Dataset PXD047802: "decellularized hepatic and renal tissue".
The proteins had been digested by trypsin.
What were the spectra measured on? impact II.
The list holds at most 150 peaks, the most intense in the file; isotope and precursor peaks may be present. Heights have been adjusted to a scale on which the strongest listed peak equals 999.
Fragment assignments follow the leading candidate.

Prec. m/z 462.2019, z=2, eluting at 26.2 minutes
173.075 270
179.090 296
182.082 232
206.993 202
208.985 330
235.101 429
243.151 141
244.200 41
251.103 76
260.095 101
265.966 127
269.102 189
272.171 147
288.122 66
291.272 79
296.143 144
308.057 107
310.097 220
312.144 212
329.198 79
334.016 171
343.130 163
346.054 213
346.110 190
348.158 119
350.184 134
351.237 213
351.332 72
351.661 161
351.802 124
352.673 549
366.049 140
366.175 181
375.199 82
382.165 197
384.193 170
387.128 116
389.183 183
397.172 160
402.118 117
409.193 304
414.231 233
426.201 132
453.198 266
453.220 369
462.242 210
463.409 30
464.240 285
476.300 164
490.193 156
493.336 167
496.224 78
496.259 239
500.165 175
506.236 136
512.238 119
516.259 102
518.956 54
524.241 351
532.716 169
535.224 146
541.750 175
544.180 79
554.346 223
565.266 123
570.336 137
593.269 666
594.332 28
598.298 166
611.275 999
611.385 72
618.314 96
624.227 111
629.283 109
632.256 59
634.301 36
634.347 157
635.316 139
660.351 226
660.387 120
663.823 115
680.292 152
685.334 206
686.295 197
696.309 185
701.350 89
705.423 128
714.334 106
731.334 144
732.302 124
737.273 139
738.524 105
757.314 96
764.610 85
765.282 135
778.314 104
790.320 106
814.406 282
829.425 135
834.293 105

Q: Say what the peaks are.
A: y1 +Y at 182.082; b3 +HID at 366.175; b5 +SA at 524.241; b6 +S at 611.275; b5-H2O at 506.236; b6-H2O at 593.269; precursor-H2O^2 at 453.198

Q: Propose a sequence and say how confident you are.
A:
- HIDSASMY 95%